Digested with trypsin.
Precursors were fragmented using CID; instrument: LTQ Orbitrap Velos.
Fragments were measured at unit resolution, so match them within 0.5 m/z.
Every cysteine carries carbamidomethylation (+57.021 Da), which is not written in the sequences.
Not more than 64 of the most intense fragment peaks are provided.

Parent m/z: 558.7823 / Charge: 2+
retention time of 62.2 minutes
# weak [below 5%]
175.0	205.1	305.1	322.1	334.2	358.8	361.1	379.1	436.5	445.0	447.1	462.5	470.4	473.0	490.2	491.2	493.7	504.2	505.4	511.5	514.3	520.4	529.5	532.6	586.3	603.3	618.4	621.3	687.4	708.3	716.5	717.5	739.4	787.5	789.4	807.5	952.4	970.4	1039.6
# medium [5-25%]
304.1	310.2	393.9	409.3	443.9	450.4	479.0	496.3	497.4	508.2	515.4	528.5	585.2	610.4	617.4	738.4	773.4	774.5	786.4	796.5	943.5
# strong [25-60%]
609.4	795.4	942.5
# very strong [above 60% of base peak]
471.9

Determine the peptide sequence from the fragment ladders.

The precursor m/z of 558.7823 at charge 2+ translates to a neutral mass of 1115.550 Da.

y series, reading in from the C-terminus, initial value water plus a proton (19.018):
y2 310.2: +291.2 = a gap that could be C(+57.02) + M, or K/Q + Y
y3 409.3: +99.1 = V
y4 496.3: +87.0 = S
y5 609.4: +113.1 = L/I
y6 738.4: +129.0 = E
y7 795.4: +57.0 = G
y8 942.5: +147.1 = F
Gap from the last y ion to MH+: 174.1 = possibly S + S

b ions, from the N-terminus, starting at a proton (1.007):
b2 175.0: +174.0 = possibly S + S
b4 379.1: +204.1 = a gap that could be F + G, or G + M(+15.99)
b5 508.2: +129.1 = E
b6 621.3: +113.1 = L/I
b7 708.3: +87.0 = S
b9 970.4: +262.1 = a gap that could be D + F, or D + M(+15.99), or M + M, or V + Y
From the end of the b ladder to the whole peptide (MH+, less water): 128.1 = K/Q

b 970.4 plus y 310.2 differs from the neutral mass plus two protons by 163.0 = Y

Combined: {174.0}FGELSVY(K/Q). These steps give only the mass of each gap. L is written for L/I.

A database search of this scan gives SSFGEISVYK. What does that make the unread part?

- SS: calculated 174.064, observed 174.0
Whole peptide: calculated 1115.550 Da, measured 1115.550.

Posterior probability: 0.99
Fragment matches: 175.0 = b2; 304.1 = b3-18; 310.2 = y2; 379.1 = b4; 409.3 = y3; 471.9 = y8(2+); 490.2 = b5-18; 491.2 = b5-18 M+1; 496.3 = y4; 497.4 = y4 M+1; 508.2 = b5; 515.4 = y9(2+); 603.3 = b6-18; 609.4 = y5; 610.4 = y5 M+1; 621.3 = b6; 708.3 = b7; 738.4 = y6; 739.4 = y6 M+1; 789.4 = b8-18; 795.4 = y7; 796.5 = y7 M+1; 942.5 = y8; 943.5 = y8 M+1; 952.4 = b9-18; 970.4 = b9